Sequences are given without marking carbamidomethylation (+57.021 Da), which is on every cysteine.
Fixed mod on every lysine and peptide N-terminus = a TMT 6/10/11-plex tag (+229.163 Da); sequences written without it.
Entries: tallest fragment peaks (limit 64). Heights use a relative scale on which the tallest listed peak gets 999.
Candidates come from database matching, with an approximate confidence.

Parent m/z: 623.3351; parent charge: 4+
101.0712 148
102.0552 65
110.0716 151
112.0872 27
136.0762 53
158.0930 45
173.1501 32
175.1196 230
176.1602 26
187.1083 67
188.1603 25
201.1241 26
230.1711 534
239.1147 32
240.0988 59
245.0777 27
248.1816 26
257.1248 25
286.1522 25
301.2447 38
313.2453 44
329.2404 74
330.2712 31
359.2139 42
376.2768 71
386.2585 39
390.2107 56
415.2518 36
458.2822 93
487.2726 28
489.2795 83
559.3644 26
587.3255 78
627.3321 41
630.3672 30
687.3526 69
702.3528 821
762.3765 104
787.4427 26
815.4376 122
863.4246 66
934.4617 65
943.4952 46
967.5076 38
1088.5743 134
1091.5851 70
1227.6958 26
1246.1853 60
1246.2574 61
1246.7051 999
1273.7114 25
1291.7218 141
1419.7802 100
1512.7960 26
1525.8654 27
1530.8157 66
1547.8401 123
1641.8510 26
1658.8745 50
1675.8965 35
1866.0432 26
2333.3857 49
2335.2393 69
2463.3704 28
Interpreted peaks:
175.12 y1
390.21 y3
489.28 y4
762.38 y7
863.42 y8
934.46 y9
1291.72 y10
1419.78 y11
1547.84 y12
1675.90 y13
329.24 b1
458.28 b2
587.33 b3
702.35 b4
815.44 b5
943.50 b6
158.09 y1-NH3
286.15 y2-NH3
1273.71 y10-H2O
1530.82 y12-NH3
1658.87 y13-NH3
301.24 a1
787.44 a5
187.11 internal VS
245.08 internal ED
257.12 internal QQ
101.07 immonium Q
102.06 immonium E
112.09 immonium R-NH3
230.17 whole tag
Shortlist:
* VEEDIQQQKATGSEVSQR (99%)
Modified residues: only the fixed ones
Elemental formula: C98[13C]8H178N28[15N]2O38
Monoisotopic mass: 2489.3127 Da
Precursor mass error: -0.6 ppm
Intensity explained: 57%
Cleavages seen: 14 of 17
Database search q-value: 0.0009
Taxon: Homo sapiens
Measured neutral mass: 2489.311 Da
Order not fixed by the main ion series: G12-E14, S16-Q17

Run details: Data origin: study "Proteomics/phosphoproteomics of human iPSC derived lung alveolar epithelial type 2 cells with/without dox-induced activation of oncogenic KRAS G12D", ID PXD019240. The analysed material came from Homo sapiens. The digesting enzyme was trypsin. MS/MS acquired on Q Exactive HF-X. Fragment peaks have been charge-reduced to 1+ wherever their charge could be determined.